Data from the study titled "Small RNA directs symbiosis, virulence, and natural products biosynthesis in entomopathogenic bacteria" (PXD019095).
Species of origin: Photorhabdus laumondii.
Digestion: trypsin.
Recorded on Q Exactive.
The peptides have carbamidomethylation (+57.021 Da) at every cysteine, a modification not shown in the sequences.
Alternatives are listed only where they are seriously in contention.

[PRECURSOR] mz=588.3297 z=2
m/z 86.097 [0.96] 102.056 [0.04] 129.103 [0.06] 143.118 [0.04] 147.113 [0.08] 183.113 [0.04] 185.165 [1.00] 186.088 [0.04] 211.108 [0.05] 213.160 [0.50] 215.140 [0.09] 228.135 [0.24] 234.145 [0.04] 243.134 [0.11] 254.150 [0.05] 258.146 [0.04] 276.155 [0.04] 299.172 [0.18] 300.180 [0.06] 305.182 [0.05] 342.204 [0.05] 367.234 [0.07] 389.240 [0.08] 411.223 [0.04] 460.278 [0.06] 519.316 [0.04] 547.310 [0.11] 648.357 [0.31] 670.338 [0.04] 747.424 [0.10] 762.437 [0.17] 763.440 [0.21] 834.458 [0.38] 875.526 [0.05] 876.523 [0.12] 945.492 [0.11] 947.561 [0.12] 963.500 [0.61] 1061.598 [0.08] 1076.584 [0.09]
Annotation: y1 147.113 | y2 276.155 | y3 389.240 | y4 460.278 | y5 547.310 | y6 648.357 | y7 747.424 | y8 834.458 | y9 963.500 | y10 1076.584 | b2 213.160 | b3 342.204 | y1-H2O 129.103 | y2-H2O 258.146 | y9-H2O 945.492 | b4-H2O 411.223 | a2 185.165 | internal-LE-CO 215.140 | internal-LE 243.134 | imm. L/I 86.097 | imm. E 102.056
Proposed sequence: VLESVTSALEK
Posterior probability: 99%
Chemical formula: C51H90N12O19; Calculated monoisotopic mass: 1174.6445 Da; Mass error: +0.3 ppm; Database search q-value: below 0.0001; Protein: Chaperone protein HscA (hscA, Q7N228); Precursor neutral mass: 1174.645 Da
Likely also present: INALGSVTIASK, 2+, precursor 587.35. Ions: b2 228.135 | y2 234.145 | b3 299.172 | y3 305.182 | y5 519.316 | y8 762.437 | y9 875.526